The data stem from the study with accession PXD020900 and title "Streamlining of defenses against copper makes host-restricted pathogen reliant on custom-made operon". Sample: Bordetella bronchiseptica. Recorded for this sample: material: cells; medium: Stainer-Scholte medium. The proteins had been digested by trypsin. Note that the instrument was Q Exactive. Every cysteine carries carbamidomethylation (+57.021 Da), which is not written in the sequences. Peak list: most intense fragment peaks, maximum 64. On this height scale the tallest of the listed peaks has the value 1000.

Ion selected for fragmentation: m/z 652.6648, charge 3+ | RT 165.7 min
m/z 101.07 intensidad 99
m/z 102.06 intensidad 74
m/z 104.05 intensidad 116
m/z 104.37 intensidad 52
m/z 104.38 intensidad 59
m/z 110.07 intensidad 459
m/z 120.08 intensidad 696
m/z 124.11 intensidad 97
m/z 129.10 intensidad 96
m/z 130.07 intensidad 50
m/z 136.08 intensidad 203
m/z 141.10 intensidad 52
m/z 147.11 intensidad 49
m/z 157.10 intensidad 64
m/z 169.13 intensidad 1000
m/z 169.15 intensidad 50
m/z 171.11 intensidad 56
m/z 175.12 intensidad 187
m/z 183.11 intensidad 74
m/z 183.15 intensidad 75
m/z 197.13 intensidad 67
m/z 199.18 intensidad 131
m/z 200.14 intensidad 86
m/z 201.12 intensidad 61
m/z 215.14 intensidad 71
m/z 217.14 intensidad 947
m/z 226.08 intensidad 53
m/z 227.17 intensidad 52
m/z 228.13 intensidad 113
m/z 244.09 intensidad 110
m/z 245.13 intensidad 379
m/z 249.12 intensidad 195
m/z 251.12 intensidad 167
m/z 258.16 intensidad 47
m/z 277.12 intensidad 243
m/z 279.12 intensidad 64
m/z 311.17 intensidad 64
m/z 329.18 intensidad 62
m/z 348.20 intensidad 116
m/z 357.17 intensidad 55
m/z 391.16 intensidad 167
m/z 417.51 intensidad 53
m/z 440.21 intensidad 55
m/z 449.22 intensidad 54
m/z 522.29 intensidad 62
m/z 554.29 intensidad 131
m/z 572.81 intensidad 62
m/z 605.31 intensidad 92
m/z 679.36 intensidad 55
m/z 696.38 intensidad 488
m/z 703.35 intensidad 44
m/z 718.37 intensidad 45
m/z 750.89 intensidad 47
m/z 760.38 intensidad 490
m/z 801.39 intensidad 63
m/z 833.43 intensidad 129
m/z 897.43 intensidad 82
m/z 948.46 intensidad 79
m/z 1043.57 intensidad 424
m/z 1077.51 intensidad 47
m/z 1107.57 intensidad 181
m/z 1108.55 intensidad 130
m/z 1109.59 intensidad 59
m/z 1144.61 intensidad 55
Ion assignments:
m/z 175.12: y1 +R
m/z 760.38: y6
m/z 897.43: y7 +H
m/z 449.22: y7++
m/z 1107.57: y9 +PL
m/z 554.29: y9++
m/z 718.37: y12++ +NLT
m/z 245.13: b2 +IM
m/z 258.16: y2-CH4SO
m/z 696.38: y6-CH4SO
m/z 1043.57: y9-CH4SO
m/z 522.29: y9-CH4SO++
m/z 1144.61: y10-CH4SO
m/z 217.14: a2
m/z 311.17: internal NLT-H2O
m/z 329.18: internal NLT
m/z 348.20: internal PLH
m/z 357.17: internal ENL
m/z 391.16: internal FEN
m/z 101.07: imm. Q
m/z 102.06: imm. E
m/z 104.05: imm. M
m/z 110.07: imm. H
m/z 120.08: imm. F
Shortlist:
1. IMFENLTPLHPNQVM[Oxidation]R (prob. 90%)
Modifications: oxidation on M15 | Monoisotopic mass: 1954.9757 Da | Mass error: -1.6 ppm | Bonds covered: 6 of 15 | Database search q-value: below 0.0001 | Species: Bordetella bronchiseptica | Order not fixed by the main ion series: I1-M2, F3-E4, N5-T7, P8-L9, P11-M15